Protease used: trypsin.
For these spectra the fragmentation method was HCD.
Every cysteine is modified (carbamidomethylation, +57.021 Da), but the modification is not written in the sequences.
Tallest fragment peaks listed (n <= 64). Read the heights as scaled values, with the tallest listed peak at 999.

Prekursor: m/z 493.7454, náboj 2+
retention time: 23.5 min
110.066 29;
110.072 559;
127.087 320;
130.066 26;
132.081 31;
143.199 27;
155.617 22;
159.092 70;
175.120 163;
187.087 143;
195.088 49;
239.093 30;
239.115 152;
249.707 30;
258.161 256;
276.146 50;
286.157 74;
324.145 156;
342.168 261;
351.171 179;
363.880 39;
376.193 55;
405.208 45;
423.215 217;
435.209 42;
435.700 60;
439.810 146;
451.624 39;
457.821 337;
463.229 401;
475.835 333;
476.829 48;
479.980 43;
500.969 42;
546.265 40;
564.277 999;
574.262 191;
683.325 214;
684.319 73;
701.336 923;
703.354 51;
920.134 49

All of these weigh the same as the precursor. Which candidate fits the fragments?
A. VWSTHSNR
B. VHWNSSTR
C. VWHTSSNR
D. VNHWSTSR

VWHTSSNR, choice C.

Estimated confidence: 0.99
Assigned peaks: 564.277 is y5; 701.336 is y6; 110.072 is Imm-H; 463.229 is y4; 342.168 is y6-H2O++; 258.161 is a2; 423.215 is b3; 683.325 is y6-H2O; 351.171 is y6++; 175.120 is y1; 324.145 is int(WH); 239.115 is int(HT); 286.157 is b2; 159.092 is Imm-W; 435.700 is y7-NH3++; 376.193 is y3; 405.208 is b3-H2O; 435.209 is y7-H2O++; 546.265 is y5-H2O